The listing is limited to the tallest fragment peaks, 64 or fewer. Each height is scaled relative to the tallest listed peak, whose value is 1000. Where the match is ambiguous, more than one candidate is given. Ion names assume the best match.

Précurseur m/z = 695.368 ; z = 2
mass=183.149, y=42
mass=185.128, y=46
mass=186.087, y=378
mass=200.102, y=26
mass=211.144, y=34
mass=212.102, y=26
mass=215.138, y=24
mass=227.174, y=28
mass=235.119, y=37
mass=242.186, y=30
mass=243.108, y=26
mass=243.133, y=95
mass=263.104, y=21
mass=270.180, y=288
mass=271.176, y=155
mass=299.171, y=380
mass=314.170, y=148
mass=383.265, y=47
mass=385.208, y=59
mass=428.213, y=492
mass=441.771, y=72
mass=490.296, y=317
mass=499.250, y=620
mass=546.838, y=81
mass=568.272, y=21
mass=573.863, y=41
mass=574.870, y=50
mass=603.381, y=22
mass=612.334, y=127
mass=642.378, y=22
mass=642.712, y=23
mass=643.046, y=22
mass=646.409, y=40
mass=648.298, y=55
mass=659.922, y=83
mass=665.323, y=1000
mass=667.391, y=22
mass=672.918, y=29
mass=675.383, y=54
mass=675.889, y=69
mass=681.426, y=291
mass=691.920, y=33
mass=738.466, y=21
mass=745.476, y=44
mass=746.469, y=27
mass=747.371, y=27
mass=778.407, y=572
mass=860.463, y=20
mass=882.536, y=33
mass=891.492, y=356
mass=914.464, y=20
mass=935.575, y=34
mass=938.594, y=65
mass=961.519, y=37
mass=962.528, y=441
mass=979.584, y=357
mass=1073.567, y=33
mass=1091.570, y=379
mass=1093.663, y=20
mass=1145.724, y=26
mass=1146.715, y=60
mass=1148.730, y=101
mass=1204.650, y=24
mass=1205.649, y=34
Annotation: 568.272 -> y4; 665.323 -> y5 +P; 778.407 -> y6 +L; 891.492 -> y7 +L; 962.528 -> y8 +A; 1091.570 -> y9 +E; 1204.650 -> y10 +L; 186.087 -> b2 +(carb)-AA; 299.171 -> b3 +L; 428.213 -> b4 +E; 499.250 -> b5 +A; 612.334 -> b6 +L; 648.298 -> y5-NH3; 1073.567 -> y9-H2O; 271.176 -> a3; 183.149 -> internal LP-CO; 185.128 -> internal AL; 211.144 -> internal LP; 215.138 -> internal LE-CO; 227.174 -> internal LL; 243.133 -> internal LE; 314.170 -> internal ALE; 385.208 -> internal ALEA; 1205.649 -> y10 isotope
Peptide: (carb)-AALEALLPYTER 0.99
PTMs: carbamylation on the N-terminus
Molecular formula: C62H100N16O20
Matched intensity: 68%
Backbone bonds with an ion: 7 of 11
Observed mass: 1388.721 Da
Residues whose order the peaks leave open: A1-A2, Y9-R12

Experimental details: The sample comes from Homo sapiens. Sample details: strain: BT-474; material: cultured breast cancer cells; extract: full proteome, hydrophilic strong anion exchange fractionation; fraction: 12. Proteins were digested with trypsin. Dissociation method: HCD.